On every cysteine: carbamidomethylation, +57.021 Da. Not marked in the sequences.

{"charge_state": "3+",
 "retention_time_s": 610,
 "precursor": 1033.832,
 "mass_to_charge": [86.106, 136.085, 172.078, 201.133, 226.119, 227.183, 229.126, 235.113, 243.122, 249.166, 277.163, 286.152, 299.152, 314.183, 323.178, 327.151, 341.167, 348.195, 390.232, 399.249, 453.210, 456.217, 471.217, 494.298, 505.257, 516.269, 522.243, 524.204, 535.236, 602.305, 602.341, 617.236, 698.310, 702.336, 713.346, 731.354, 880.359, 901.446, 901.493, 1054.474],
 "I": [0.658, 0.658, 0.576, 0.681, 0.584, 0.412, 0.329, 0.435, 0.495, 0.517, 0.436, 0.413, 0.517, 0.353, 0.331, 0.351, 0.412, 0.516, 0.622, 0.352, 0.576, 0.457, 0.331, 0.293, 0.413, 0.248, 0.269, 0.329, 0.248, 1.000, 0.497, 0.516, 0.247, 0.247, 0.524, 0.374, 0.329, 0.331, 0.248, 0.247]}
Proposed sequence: GNVEAYILLGDIYYSGNDQLGIEPDKDK, 0.40; GNVEAYIILGDIYYSGNDQLGIEPDKDK, 0.20
The sequence fits with Ile and with Leu.
Fragment assignments, assuming the first:
- 390.232: y3
- 453.210: b5-18
- 471.217: b5
- 505.257: y4
- 602.305: y5
- 713.346: y6-18
- 731.354: y6
- 901.446: y8

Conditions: Protease used: trypsin.